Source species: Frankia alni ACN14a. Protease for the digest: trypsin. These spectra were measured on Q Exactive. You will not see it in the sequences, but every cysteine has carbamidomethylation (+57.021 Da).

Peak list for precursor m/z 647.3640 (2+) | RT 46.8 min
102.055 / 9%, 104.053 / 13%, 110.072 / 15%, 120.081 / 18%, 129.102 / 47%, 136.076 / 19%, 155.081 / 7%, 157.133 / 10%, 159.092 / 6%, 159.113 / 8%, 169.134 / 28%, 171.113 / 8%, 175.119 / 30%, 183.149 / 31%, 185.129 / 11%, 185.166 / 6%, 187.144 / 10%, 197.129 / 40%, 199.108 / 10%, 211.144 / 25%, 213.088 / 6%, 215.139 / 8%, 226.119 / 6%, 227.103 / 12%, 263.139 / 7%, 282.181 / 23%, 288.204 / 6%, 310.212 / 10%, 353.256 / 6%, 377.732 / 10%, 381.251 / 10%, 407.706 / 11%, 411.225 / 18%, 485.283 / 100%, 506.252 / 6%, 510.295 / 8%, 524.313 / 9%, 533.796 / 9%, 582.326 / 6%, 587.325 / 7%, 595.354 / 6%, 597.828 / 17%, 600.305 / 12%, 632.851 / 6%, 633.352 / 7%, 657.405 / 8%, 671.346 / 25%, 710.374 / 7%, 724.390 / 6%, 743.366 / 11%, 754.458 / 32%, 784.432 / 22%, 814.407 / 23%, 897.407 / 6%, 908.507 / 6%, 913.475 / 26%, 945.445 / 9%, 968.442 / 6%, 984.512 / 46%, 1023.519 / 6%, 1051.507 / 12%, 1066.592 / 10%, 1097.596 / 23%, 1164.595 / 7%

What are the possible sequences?
VPLAELADPVNR (confident, 99%)

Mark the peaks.
102.055	immonium E
157.133	int(LA-28)
169.134	a2
175.119	y1
183.149	int(PL-28)
185.129	int(LA)
197.129	b2
211.144	int(PL)
213.088	int(DP)
282.181	int(PLA)
310.212	b3
353.256	a4
381.251	b4
411.225	int(PLAE)
485.283	y4
510.295	b5
597.828	y11(2+)
600.305	y5
671.346	y6
784.432	y7
913.475	y8
984.512	y9
1097.596	y10
Probable co-eluting peptide: RLSDAAEAMAATPGALQLR, charge 3, m/z 648.01; its peaks: y2 288.204, y6 657.405, b7 743.366, y7 754.458, b8 814.407, b9 945.445